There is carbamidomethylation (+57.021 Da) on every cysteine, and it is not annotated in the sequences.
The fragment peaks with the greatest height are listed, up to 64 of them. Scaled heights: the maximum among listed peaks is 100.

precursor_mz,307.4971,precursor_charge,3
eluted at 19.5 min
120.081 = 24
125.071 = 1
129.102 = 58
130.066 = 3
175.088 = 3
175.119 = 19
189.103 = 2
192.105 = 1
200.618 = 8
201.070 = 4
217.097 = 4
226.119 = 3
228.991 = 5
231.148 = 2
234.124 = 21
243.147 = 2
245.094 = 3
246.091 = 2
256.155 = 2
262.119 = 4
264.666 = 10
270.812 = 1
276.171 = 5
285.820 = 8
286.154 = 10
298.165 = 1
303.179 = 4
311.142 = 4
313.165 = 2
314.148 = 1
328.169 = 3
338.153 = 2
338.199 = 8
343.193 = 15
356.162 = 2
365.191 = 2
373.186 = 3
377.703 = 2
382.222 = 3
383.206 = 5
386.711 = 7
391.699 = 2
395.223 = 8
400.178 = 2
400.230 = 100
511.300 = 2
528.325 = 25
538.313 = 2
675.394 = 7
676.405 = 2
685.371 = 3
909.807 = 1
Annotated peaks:
| m/z | ion |
|---|---|
| 175.119 | y1 +R |
| 303.179 | y2 +Q |
| 400.230 | y3 +P |
| 200.618 | y3(2+) |
| 528.325 | y4 +K |
| 264.666 | y4(2+) |
| 675.394 | y5 +F |
| 338.199 | y5(2+) |
| 395.223 | y6(2+) +N |
| 246.091 | b2 +MN |
| 286.154 | y2-NH3 |
| 382.222 | y3-H2O |
| 383.206 | y3-NH3 |
| 192.105 | y3-NH3(2+) |
| 511.300 | y4-NH3 |
| 256.155 | y4-NH3(2+) |
| 386.711 | y6-NH3(2+) |
| 226.119 | internal-PQ |
| 234.124 | internal-NF-CO |
| 262.119 | internal-NF |
| 276.171 | internal-FK |
| 120.081 | immonium F |
Leading candidate: MNFKPQR
ID confidence: confident
Modifications: none | Formula: C40H65N13O10S | Precursor mass error: -0.4 ppm | Explained intensity: 66% | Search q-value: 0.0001

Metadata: Cleaved with trypsin. Acquired on Orbitrap Exploris 480 with HCD.